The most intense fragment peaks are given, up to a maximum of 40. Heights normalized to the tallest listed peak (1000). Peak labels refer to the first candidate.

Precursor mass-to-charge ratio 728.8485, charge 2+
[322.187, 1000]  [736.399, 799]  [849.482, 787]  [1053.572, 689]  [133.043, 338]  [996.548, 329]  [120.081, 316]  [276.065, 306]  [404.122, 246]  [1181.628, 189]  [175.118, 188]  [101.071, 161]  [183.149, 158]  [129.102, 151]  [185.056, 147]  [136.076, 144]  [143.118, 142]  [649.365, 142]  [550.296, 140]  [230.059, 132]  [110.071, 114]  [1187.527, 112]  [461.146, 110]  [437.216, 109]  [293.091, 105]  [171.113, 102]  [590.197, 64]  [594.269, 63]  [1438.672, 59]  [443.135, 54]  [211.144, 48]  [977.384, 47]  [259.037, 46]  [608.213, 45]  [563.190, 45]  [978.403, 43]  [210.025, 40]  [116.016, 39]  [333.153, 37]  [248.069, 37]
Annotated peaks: 175.118: y1 +R, 322.187: y2 +F, 437.216: y3 +D, 550.296: y4 +L, 649.365: y5 +V, 736.399: y6 +S, 849.482: y7 +I, 996.548: y8 +F, 1053.572: y9 +G, 1181.628: y10 +Q, 276.065: b2 +C[Carbamidomethyl]D, 404.122: b3 +Q, 461.146: b4 +G, 608.213: b5 +F, 443.135: b4-H2O, 590.197: b5-H2O, 133.043: a1, 248.069: a2, 333.153: int(QGF), 101.071: immonium Q, 120.081: immonium F
Potential peptides:
* C[Carbamidomethyl]DQGFISVLDFR	confident, 99%
Bonds covered: 10 of 11
Protein's organism: Nematostella vectensis
Cleavage: one end was not made by the enzyme

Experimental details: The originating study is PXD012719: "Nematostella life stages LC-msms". Species of origin: Nematostella vectensis. The peptides come from proteins digested with trypsin. The measurements were made on Q Exactive. Multiply charged fragments may be listed at their singly charged m/z, since the data were charge-deconvoluted.